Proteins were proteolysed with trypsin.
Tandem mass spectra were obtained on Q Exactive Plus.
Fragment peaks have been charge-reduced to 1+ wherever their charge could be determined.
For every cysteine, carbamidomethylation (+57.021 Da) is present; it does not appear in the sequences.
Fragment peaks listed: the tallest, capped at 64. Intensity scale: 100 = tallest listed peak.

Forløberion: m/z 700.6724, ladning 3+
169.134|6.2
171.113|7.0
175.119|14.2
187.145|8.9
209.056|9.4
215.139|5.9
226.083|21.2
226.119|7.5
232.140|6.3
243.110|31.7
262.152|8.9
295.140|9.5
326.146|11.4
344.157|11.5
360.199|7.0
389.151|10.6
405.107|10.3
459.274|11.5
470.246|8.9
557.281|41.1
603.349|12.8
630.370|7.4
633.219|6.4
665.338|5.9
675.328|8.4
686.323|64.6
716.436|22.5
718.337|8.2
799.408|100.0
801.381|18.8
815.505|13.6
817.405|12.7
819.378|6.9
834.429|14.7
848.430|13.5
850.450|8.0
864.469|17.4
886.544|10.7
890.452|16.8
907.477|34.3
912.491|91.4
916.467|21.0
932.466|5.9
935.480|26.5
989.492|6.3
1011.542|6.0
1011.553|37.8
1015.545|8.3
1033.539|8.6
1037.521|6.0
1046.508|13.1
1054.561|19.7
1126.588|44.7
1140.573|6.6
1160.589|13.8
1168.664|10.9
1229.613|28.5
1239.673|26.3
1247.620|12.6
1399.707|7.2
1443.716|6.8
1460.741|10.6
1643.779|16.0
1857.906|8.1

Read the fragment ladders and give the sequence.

The precursor's neutral mass is 2098.995 Da, given m/z 700.6724 and charge 3+.

y ladder, read from the C-terminal end, beginning with water plus a proton (19.018):
y1 175.119: +156.101 = R
y2 262.152: +87.033 = S
y4 470.246: +208.094 = a mass that would fit A + H
y5 557.281: +87.035 = S
y6 686.323: +129.042 = E
y7 799.408: +113.085 = L/I
y8 912.491: +113.083 = L/I
y9 1011.553: +99.062 = V
y10 1126.588: +115.035 = D
y11 1239.673: +113.085 = L/I
y12 1399.707: +160.034 = C(+57.02)
y14 1643.779: +244.072 = a mass that would fit D + E, or M(+15.99) + P
y16 1857.906: +214.127 = a mass that would fit L/I + T
Gap from the last y ion to MH+: 242.10 = a mass that would fit N + Q

b ions in order from the N-terminus, measured from a proton (1.007):
b2 243.110: +242.103 = a mass that would fit N + Q
b3 344.157: +101.047 = T

b 344.157 plus y 1643.779 differs from the neutral mass plus two protons by 113.07 = L/I

Together the steps give [gap 242.103]TL[gap 244.072]CLDVLLES[gap 208.094]SR, with each open stretch written as its mass. L stands for leucine or isoleucine, which have the same mass.

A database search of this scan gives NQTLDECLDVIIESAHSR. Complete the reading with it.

242.103 = NQ (calculated 242.102)
244.072 = DE (calculated 244.070)
208.094 = AH (calculated 208.096)
The whole peptide comes to 2098.995 Da, against 2098.995 measured.

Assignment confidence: confident, 99%
Fragment assignments: 175.119 y1 | 187.145 internal-TL-CO | 215.139 internal-TL | 226.083 b2-NH3 | 243.110 b2 | 262.152 y2 | 326.146 b3-H2O | 344.157 b3 | 389.151 internal-CLD | 405.107 internal-DEC | 470.246 y4 | 557.281 y5 | 686.323 y6 | 799.408 y7 | 912.491 y8 | 1011.553 y9 | 1126.588 y10 | 1239.673 y11 | 1399.707 y12 | 1643.779 y14 | 1857.906 y16